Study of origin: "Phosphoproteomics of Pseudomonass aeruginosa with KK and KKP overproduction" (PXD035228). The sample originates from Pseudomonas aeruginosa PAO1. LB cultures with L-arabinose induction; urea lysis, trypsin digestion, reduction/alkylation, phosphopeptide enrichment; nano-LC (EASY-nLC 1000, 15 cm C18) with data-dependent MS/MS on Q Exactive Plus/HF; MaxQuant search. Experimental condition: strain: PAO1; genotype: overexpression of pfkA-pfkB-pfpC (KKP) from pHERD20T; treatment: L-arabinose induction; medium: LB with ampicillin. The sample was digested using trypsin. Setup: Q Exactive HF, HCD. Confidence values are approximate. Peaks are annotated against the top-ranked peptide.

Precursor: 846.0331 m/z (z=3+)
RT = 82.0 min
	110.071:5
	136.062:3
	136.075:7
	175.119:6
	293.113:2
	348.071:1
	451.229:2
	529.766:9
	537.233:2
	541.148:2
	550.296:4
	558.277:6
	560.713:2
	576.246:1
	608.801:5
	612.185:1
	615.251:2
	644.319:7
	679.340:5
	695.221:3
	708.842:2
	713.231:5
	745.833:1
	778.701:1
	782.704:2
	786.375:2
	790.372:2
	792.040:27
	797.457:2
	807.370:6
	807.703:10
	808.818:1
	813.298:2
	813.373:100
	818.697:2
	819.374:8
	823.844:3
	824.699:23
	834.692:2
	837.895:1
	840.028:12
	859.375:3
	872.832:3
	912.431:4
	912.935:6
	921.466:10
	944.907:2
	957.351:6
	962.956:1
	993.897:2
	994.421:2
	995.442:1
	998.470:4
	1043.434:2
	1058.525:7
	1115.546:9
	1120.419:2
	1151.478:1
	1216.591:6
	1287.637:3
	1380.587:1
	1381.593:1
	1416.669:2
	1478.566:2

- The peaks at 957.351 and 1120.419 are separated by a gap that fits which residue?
  gap=163.068; residue=tyrosine (Y); residue mass=163.063

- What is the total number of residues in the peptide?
  It has 20 residues.

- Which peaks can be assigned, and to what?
  110.071 -> Imm-H, 136.075 -> Imm-Y, 175.119 -> y1, 293.113 -> internal YE, 451.229 -> y3, 529.766 -> y8++, 537.233 -> internal PFYE, 550.296 -> y4, 558.277 -> y9++, 560.713 -> b8++, 576.246 -> b9-H3PO4++, 608.801 -> y10++, 615.251 -> b5-H3PO4, 644.319 -> y11++, 679.340 -> y5, 695.221 -> b5-H2O, 708.842 -> y12++, 713.231 -> b5, 790.372 -> y13++, 813.373 -> p-H3PO4+++, 823.844 -> b14-H3PO4++, 824.699 -> p-CH4SO+++, 840.028 -> p-H2O+++, 859.375 -> b7-H3PO4, 872.832 -> b14++, 912.431 -> y15++, 912.935 -> y15++ iso1, 921.466 -> y7, 944.907 -> b16-H3PO4++, 957.351 -> b7, 993.897 -> b16++, 994.421 -> y16-NH3++, 1043.434 -> b17++, 1058.525 -> y8, 1115.546 -> y9, 1120.419 -> b8, 1151.478 -> b9-H3PO4, 1216.591 -> y10, 1287.637 -> y11, 1380.587 -> b12-H3PO4, 1381.593 -> b12-H3PO4 iso1, 1416.669 -> y12, 1478.566 -> b12

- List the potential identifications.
  (+42.01)-M(+15.99)RDAT(+79.97)PFYEATGHEIEVFER
Probability correct: 99%
Other candidates: none found

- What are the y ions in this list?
  y1, y3, y4, y5, y7, y8, y9, y10, y11, y12, y13 and y15.

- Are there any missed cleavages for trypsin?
  n = 1; after R2.

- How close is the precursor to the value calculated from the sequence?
  By calculation the m/z is 846.0332, which means an error of -0.1 ppm.

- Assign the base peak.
  Peak m/z 813.373 -> p-H3PO4+++: the whole peptide after loss of phosphoric acid.